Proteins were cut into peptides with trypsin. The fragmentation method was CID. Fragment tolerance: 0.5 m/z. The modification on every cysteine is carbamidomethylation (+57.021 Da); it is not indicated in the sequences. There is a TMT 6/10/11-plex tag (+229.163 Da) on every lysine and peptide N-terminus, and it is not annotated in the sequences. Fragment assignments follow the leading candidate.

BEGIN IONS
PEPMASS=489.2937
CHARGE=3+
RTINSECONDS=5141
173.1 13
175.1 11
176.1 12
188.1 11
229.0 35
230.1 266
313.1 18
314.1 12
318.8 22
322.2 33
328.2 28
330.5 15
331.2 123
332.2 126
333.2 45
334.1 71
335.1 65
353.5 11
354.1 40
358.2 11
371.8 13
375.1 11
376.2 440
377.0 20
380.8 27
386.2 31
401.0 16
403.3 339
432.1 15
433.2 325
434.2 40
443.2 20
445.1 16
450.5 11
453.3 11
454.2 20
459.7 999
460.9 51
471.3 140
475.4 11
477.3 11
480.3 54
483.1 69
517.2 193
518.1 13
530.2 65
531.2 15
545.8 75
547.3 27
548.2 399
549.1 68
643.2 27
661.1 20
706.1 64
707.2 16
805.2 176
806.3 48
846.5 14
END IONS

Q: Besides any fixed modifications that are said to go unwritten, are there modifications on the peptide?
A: No modifications to list.

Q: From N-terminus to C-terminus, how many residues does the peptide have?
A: 9 residues in total.

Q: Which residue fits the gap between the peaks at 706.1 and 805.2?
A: The spacing comes out at 99.1. That corresponds to valine (V), residue mass 99.1.

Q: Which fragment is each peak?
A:
y1	376.2
y2	433.2
y3	548.2
y4²⁺	331.2
y5²⁺	380.8
b4	706.1
b5	805.2
b5²⁺	403.3
b6²⁺	459.7
b7²⁺	517.2
b8²⁺	545.8
y3-H2O	530.2
y2 M+1	434.2
y3-H2O M+1	531.2
b4 M+1	707.2
b5 M+1	806.3

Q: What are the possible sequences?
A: SFLEVLDGK
Probability: 98%

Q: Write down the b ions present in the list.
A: b4, b5, b6, b7 and b8.

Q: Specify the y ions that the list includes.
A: y1, y2, y3, y4 and y5.

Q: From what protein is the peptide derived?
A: Homer protein homolog 2 (Homer2, Q9QWW1), residues 328 to 336.